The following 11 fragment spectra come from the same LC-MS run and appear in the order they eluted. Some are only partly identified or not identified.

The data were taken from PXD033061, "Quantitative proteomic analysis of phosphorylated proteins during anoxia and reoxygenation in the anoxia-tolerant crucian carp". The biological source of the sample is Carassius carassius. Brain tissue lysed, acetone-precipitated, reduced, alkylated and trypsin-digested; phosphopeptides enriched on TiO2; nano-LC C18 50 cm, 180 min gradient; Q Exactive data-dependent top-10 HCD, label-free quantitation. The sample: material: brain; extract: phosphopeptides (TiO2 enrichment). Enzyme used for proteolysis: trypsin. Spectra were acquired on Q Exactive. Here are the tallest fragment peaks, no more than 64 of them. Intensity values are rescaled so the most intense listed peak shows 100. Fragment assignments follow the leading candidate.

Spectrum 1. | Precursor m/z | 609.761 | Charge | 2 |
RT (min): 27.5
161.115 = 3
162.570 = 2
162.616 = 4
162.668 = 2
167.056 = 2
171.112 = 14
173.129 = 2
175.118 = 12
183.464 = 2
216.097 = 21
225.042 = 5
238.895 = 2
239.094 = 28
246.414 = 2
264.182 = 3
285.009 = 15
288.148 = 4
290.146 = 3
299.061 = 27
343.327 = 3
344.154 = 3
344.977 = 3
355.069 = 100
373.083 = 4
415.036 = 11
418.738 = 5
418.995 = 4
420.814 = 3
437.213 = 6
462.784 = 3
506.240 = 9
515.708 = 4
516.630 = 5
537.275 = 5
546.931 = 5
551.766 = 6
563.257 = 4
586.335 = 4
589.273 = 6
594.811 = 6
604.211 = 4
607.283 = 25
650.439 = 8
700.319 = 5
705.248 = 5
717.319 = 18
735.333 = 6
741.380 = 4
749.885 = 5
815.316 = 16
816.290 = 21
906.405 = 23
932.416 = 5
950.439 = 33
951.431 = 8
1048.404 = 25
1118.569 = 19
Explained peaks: 175.118 y1+ +R, 290.146 y2+ +D, 437.213 y3+ +F, 604.211 y4+ +S(ph), 1048.404 y8+, 171.112 b2+ +AV, 607.283 y5-H3PO4+, 735.333 y6-H3PO4+, 816.290 y6-NH3+, 344.154 int(SQQ)
Plausible peptides:
  AVSQQTS(ph)FDR (near certain)
Modifications: phosphorylation on S7
From protein: TP53-binding protein 1 (LOC113051360, A0A6P6KGP9)

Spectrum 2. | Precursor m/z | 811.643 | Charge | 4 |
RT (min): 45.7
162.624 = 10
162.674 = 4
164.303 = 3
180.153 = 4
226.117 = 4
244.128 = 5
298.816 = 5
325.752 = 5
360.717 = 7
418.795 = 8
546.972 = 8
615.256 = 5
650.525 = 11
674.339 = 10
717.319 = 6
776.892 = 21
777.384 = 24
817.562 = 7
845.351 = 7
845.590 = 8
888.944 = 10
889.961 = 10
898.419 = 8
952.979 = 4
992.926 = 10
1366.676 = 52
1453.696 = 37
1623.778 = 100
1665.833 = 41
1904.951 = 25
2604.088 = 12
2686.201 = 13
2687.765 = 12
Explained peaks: 674.339 y6+, 1366.676 y12+, 1453.696 y13+ +S, 776.892 y14++ +V, 1665.833 y15+ +L, 244.128 b2+ +KD, 845.351 b7+, 888.944 y16-NH3++, 1904.951 y17-NH3+, 952.979 y17-NH3++, 226.117 b2-H2O+, 717.319 b12-NH3++
Plausible peptides:
  KDDKNEDYQSVQQLVSPQTHQTPSQSQK (very likely)
Modifications: none
From protein: glycogenin glucosyltransferase (gyg2, A0A6P6JJJ8)

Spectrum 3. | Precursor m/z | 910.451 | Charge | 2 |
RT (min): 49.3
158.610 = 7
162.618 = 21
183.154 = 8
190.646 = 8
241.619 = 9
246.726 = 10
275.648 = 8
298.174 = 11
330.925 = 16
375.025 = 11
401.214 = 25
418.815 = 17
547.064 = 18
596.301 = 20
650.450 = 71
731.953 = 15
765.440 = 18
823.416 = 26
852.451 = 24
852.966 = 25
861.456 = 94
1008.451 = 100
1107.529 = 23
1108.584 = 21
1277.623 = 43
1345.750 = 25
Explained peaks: 401.214 y3+ +PER, 1008.451 y8+, 1107.529 y9+ +V, 1277.623 y11+ +AV, 823.416 y15++, 596.301 b7-H2O+, 861.456 prec-H3PO4++, 298.174 int(SPL)
Plausible peptides:
  SSPLSAAVVPQKSS(ph)PER (likely)
  SSPLSAAVVPQKS(ph)SPER (long shot)
These differ only in where the modification sits.
From protein: Zinc finger CCCH domain-containing protein 11A (zc3h11a, A0A6P6L0E6)

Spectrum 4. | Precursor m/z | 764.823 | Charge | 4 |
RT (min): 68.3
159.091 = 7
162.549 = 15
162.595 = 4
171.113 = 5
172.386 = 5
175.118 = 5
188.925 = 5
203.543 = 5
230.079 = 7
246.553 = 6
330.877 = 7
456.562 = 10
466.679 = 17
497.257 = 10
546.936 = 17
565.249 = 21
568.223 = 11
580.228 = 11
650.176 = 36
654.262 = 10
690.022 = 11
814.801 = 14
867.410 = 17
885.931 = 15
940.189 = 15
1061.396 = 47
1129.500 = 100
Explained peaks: 175.118 y1+ +R, 497.257 y4+ +GHQ, 1129.500 y9+, 565.249 y9++, 654.262 b5+, 466.679 b7++ +YD, 1061.396 b8+ +E, 814.801 b13++, 568.223 int(PPEED), 159.091 Imm-W
Plausible peptides:
  HTYHDYDEPPEEDLWPQDEYGHQR (very likely)
Modifications: none

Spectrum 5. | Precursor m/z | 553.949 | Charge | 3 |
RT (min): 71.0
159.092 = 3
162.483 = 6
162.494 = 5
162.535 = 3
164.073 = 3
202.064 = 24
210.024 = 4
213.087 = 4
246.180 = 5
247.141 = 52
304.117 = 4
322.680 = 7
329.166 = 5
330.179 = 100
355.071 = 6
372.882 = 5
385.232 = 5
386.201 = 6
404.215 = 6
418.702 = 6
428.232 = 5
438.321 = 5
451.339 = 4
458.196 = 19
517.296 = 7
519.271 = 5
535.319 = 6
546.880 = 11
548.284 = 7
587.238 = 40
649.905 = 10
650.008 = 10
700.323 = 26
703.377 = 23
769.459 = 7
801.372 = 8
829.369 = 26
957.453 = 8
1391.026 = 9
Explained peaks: 404.215 y3+ +QEK, 517.296 y4+ +I, 703.377 y5+ +W, 458.196 b4+, 587.238 b5+ +E, 700.323 b6+ +L, 829.369 b7+ +E, 957.453 b8+ +K, 386.201 y3-H2O+, 801.372 a7+, 548.284 prec-NH3+++, 159.092 Imm-W
Plausible peptides:
  RDADELEKWIQEK (near certain)
Modifications: none

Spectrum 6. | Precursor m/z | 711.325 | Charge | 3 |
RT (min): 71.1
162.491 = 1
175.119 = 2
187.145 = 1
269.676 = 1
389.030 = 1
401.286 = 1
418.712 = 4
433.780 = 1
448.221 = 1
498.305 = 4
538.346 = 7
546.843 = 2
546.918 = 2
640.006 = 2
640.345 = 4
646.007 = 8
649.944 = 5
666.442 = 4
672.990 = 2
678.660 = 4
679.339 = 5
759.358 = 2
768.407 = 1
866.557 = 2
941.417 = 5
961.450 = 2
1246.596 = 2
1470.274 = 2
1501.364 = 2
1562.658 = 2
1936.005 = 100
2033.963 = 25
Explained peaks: 175.119 y1+ +R, 401.286 y3+ +II, 538.346 y4+ +H, 269.676 y4++, 666.442 y5+ +K, 866.557 y7+ +SL, 433.780 y7++, 498.305 y8++ +E, 187.145 a2+, 678.660 prec-H3PO4+++
Plausible peptides:
  TLS(ph)RGMS(ph)EDESLKHIIR (long shot)
  T(ph)LSRGMS(ph)EDESLKHIIR (long shot)
  T(ph)LS(ph)RGMSEDESLKHIIR (long shot)
These differ only in where the modification sits.
From protein: Leucine-rich repeat flightless-interacting protein 2 (LOC113068161, A0A6P6MJF4)

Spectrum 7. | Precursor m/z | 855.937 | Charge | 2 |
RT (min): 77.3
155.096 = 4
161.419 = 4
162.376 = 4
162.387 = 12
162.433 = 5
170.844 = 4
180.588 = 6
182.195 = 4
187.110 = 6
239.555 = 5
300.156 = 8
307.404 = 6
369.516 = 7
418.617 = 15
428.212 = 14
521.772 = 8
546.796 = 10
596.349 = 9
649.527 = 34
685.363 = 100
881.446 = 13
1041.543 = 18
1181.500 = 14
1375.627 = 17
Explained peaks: 685.363 y7+, 1041.543 y10+ +EVQ, 300.156 b3+ +DAL, 428.212 b4+ +Q
Plausible peptides:
  DALQIEEVQPPASGTR (very likely)
Modifications: none
From protein: Endophilin-B2 (sh3glb2a, A0A6P6PV55)

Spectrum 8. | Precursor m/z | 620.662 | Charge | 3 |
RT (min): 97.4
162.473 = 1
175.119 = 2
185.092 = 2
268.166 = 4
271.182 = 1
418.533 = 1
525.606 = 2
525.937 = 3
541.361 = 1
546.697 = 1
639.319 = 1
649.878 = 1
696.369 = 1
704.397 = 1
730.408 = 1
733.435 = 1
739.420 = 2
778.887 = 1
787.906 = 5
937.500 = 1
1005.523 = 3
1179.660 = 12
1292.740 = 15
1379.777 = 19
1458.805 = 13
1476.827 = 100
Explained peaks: 175.119 y1+ +R, 541.361 y4+ +PIR, 271.182 y4++, 1005.523 y8+, 639.319 y11++ +GNT, 787.906 y14++ +PSL, 525.606 y14+++, 1179.660 y11-H3PO4+, 1292.740 y12-H3PO4+, 1379.777 y13-H3PO4+, 1476.827 y14-H3PO4+, 268.166 b3-H2O+, 185.092 int(PS)
Plausible peptides:
  ATLPSLGNTPSLS(ph)PIRR (likely)
  ATLPSLGNTPS(ph)LSPIRR (long shot)
These differ only in where the modification sits.

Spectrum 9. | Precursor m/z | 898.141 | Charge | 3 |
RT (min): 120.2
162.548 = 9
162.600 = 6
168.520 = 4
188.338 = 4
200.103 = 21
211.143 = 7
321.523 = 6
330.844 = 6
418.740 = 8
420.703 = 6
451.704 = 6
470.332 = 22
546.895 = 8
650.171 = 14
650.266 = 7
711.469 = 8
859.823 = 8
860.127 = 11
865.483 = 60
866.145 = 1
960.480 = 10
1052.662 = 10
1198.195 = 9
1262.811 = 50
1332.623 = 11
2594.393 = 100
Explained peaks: 470.332 y4+, 711.469 y6+ +QL, 1052.662 y9+ +ELV, 1262.811 y11+ +PI, 200.103 b2+ +AQ, 1198.195 y21-H3PO4++, 1332.623 b12-H3PO4+, 865.483 prec-H3PO4+++, 211.143 int(PI)
Plausible peptides:
  AQS(ph)SSQFRSQDKPIELVQLPLLK (long shot)
  AQSS(ph)SQFRSQDKPIELVQLPLLK (long shot)
  AQSSS(ph)QFRSQDKPIELVQLPLLK (long shot)
  AQSSSQFRS(ph)QDKPIELVQLPLLK (long shot)
These differ only in where the modification sits.

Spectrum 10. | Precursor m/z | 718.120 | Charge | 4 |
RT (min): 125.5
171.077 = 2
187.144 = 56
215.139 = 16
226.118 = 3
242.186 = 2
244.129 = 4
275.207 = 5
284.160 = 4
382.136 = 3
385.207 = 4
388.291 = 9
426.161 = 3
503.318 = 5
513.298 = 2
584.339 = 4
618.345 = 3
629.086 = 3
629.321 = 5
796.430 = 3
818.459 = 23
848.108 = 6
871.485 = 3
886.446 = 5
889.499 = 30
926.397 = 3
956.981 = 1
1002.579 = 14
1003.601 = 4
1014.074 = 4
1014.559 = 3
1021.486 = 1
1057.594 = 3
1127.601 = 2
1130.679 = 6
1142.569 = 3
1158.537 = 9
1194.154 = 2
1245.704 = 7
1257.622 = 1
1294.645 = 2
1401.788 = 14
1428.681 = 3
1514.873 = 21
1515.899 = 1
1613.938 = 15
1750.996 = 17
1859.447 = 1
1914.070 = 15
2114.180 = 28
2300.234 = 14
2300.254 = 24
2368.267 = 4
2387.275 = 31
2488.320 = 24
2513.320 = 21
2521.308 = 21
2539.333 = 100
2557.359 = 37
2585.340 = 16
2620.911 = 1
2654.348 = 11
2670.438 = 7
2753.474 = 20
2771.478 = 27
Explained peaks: 275.207 y2+ +KK, 388.291 y3+ +I, 503.318 y4+ +D, 618.345 y5+ +D, 818.459 y7+ +TV, 889.499 y8+ +A, 1002.579 y9+ +L, 1130.679 y10+ +K, 1245.704 y11+ +D, 1401.788 y13+ +GV, 1514.873 y14+ +L, 1613.938 y15+ +V, 1750.996 y16+ +H, 584.339 y16+++, 1914.070 y17+ +Y, 1014.074 y18++ +L, 2114.180 y19+ +S, 1057.594 y19++, 2300.254 y21+ +GE, 2387.275 y22+ +S, 1194.154 y22++, 796.430 y22+++, 2488.320 y23+ +T, 215.139 b2+ +TL, 382.136 b3+ +S(ph), 871.485 y8-H2O+, 2557.359 y24-H3PO4+, 2670.438 y25-H3PO4+, 284.160 b3-H3PO4+, 385.207 b4-H3PO4+, 1021.486 b10-H3PO4+, 1158.537 b11-H3PO4+, 187.144 a2+, 242.186 int(KL), 244.129 int(DK)
Plausible peptides:
  TLS(ph)TSGESLYHVLGVDKLATVDDIKK (very likely)
Modifications: phosphorylation on S3
From protein: DnaJ homolog subfamily C member 5 (LOC113076448, A0A6P6N773)

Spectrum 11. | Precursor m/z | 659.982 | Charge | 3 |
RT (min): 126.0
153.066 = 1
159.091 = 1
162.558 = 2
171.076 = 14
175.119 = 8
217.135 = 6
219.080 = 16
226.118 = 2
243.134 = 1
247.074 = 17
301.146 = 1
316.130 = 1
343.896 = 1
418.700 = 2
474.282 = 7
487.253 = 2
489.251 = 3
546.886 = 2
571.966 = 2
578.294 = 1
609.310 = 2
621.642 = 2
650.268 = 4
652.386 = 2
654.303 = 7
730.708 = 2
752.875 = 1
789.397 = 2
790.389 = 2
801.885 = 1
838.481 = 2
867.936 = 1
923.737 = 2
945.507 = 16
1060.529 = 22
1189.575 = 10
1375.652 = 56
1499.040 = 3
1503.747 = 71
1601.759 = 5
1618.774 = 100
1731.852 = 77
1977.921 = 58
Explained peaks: 175.119 y1+ +R, 474.282 y3+ +WL, 789.397 y5+ +WE, 945.507 y6+ +R, 1060.529 y7+ +D, 1189.575 y8+ +E, 1375.652 y9+ +W, 1503.747 y10+ +K, 1618.774 y11+ +D, 1731.852 y12+ +I, 621.642 y13+++ +M, 247.074 b2+ +DM, 1601.759 y11-NH3+, 219.080 a2+, 654.303 prec-NH3+++, 1977.921 prec+, 316.130 int(WE), 159.091 Imm-W
Plausible peptides:
  DMIDKWEDRWEWLR (near certain)
Modifications: none